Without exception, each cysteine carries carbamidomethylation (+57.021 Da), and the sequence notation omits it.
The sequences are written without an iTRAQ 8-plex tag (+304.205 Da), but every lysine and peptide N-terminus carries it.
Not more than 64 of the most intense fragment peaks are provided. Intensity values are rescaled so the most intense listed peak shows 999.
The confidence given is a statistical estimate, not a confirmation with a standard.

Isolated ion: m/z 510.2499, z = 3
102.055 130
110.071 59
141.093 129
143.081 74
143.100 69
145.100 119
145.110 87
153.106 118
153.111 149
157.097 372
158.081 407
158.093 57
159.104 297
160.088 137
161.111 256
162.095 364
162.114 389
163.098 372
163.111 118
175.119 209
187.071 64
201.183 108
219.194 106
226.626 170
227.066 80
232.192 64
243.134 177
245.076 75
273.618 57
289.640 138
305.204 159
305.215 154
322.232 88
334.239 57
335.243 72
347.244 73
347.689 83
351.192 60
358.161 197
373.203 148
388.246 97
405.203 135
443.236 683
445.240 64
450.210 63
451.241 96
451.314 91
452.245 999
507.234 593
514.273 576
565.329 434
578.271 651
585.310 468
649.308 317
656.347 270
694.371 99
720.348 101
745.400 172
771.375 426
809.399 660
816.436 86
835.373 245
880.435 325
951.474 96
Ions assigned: 102.055 is Imm-E, 158.093 is y1-NH3, 175.119 is y1, 289.640 is y5^2, 305.215 is whole tag, 358.161 is LED internal, 443.236 is y4-CH4SO, 450.210 is y3, 452.245 is b1, 507.234 is y4, 514.273 is y5-CH4SO, 565.329 is b2, 578.271 is y5, 585.310 is y6-CH4SO, 649.308 is y6, 656.347 is y7-CH4SO, 694.371 is b3, 720.348 is y7, 745.400 is b4-CH4SO, 771.375 is y8-CH4SO, 809.399 is b4, 816.436 is b5-CH4SO, 835.373 is y8, 880.435 is b5, 951.474 is b6
Best candidate: M(ox)LEDAAAGQM(ox)R
Certainty: confident
Chemical formula: C54[13C]7H105N18[15N]O22S2
Share of listed intensity explained: 59%
Neutral mass: 1527.728 Da
Stretches of unproven order: Q9-M10

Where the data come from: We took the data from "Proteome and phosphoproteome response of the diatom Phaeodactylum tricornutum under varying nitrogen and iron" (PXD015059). The sample was sourced from Phaeodactylum tricornutum. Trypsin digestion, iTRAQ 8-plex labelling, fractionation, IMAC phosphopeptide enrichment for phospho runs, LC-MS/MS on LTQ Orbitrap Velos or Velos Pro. Experimental condition: material: cells; fraction: fraction 4. For these measurements the instrument was LTQ Orbitrap Velos.